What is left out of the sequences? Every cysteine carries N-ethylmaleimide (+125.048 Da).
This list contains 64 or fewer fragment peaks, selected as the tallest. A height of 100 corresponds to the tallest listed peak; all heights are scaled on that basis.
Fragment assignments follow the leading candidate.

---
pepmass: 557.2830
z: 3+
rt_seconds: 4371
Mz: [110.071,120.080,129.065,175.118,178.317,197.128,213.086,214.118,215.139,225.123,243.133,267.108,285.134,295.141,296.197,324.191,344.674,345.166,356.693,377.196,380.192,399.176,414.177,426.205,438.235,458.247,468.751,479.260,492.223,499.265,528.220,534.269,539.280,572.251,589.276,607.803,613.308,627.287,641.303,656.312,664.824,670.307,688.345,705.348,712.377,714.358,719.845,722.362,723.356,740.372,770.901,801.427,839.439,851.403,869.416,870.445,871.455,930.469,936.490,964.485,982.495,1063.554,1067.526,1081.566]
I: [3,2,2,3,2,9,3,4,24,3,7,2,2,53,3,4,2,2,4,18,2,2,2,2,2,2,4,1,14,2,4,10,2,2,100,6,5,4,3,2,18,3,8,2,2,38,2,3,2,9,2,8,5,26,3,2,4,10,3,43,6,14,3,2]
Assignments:
175.118: y1 +R
377.196: y3 +MA
492.223: y4 +D
589.276: y5 +P
295.141: y5^2+
688.345: y6 +V
344.674: y6^2+
801.427: y7 +L
930.469: y8 +E
1067.526: y9 +H
534.269: y9^2+
607.803: y10^2+ +F
664.824: y11^2+ +N
714.358: y12^2+ +V
770.901: y13^2+ +I
243.133: b2 +EI
740.372: b6
869.416: b7 +E
982.495: b8 +L
1081.566: b9 +V
572.251: y5-NH3
656.312: y11-NH3^2+
705.348: y12-H2O^2+
225.123: b2-H2O
324.191: b3-H2O
438.235: b4-H2O
722.362: b6-H2O
851.403: b7-H2O
426.205: b7-H2O^2+
964.485: b8-H2O
1063.554: b9-H2O
215.139: a2
712.377: a6
197.128: int. VP
213.086: int. PD
214.118: int. VN
267.108: int. HE
285.134: int. FH
380.192: int. HEL
399.176: int. NFH
414.177: int. FHE
479.260: int. HELV
528.220: int. NFHE
110.071: immonium H
120.080: immonium F
Call: EIVNFHELVPDMAR, probability 99%
Modified residues: none | Chemical formula: C74H116N20O22S | Precursor mass error: -1.3 ppm | Explained intensity: 90% | Bond coverage: 12 of 13 | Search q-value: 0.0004 | Order not fixed by the main ion series: M12-A13

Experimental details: The study covers Yarrowia lipolytica and Rhodotorula toruloides. Conditions of this sample: strain: IFO0880; material: cells; method: label-free data-dependent acquisition, Orbitrap Fusion Lumos. The protease here was trypsin. Ion dissociation was performed by HCD.